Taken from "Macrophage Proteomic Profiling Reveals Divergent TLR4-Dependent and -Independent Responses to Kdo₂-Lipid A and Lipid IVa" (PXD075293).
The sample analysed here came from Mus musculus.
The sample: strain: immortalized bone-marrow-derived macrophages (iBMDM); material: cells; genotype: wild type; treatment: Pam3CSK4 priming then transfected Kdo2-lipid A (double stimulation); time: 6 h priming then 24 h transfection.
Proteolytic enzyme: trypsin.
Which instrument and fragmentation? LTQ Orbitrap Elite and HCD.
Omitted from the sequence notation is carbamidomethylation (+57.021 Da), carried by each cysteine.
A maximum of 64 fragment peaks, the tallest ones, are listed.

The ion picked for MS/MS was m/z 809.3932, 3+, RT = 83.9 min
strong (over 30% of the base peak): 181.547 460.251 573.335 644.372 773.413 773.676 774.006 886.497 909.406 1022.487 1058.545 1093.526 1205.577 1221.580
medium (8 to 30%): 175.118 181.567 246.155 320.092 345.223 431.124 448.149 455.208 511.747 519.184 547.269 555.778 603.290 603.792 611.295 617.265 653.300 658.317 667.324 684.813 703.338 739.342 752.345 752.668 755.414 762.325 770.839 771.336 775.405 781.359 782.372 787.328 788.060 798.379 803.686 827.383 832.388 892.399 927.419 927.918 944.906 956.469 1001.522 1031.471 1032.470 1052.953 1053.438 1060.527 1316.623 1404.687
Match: DGETIHQQLAQM(+15.99)GDLEAIDVAR, secure, 99%
Modified residues: oxidation on M12
Calculated monoisotopic mass: 2425.1544 Da
Share of listed intensity explained: 70%
Bonds covered: 14 of 21
Organism: Mus musculus
Precursor neutral mass: 2425.158 Da
Order not fixed by the main ion series: D1-Q8
Ions assigned: {"y1": 175.118, "y2": 246.155, "y3": 345.223, "y4": 460.251, "y5": 573.335, "y6": 644.372, "y7": 773.413, "y8": 886.497, "y9": 1001.522, "y10": 1058.545, "y11": 1205.577, "y11++": 603.290, "y12++": 667.324, "y13": 1404.687, "b8": 909.406, "b8++": 455.208, "b9": 1022.487, "b9++": 511.747, "b10": 1093.526, "b10++": 547.269, "b11": 1221.580, "b11++": 611.295, "b12++": 684.813, "b14++": 770.839, "b15++": 827.383, "b17++": 927.419, "y12-NH3": 1316.623, "y12-H2O++": 658.317, "b14-NH3++": 762.325, "b19-H2O++": 1032.470, "p-CH4SO+++": 788.060, "M(+15.99)GD internal": 320.092, "QM(+15.99)GD internal": 448.149, "y11++ 13C": 603.792, "b14++ 13C": 771.336, "b17++ 13C": 927.918}